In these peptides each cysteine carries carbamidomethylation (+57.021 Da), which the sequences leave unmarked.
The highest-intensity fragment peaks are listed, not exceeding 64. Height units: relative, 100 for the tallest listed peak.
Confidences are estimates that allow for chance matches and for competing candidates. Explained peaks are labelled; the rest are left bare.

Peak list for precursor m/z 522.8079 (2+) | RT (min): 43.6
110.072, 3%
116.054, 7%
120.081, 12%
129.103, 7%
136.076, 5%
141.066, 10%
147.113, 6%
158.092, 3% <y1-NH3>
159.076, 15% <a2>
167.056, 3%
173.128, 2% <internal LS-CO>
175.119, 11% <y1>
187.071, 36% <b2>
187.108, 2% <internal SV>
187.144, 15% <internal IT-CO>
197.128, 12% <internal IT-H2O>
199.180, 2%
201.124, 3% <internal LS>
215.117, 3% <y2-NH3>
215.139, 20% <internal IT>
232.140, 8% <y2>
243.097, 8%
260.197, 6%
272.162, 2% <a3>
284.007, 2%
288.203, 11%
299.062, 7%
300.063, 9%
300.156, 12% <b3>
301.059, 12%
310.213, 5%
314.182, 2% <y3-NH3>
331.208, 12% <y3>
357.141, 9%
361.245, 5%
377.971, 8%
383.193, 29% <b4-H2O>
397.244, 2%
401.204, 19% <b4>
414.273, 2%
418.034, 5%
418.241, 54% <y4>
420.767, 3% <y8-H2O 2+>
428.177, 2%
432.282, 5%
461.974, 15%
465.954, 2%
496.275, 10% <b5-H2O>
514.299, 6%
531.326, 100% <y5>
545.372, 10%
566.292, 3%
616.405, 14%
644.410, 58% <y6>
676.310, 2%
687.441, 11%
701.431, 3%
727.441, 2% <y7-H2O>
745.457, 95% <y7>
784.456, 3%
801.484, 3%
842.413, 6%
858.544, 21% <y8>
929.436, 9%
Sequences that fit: {"GEITILSVGR": 0.99}
Modifications: none
Molecular formula: C45H81N13O15
Calculated monoisotopic mass: 1043.5975 Da
Intensity explained: 70%
Bonds covered: 8 of 9
Species: Homo sapiens
Order not shown by the fragments: G1-E2

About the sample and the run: This sample is of Homo sapiens origin. For these spectra the fragmentation method was HCD.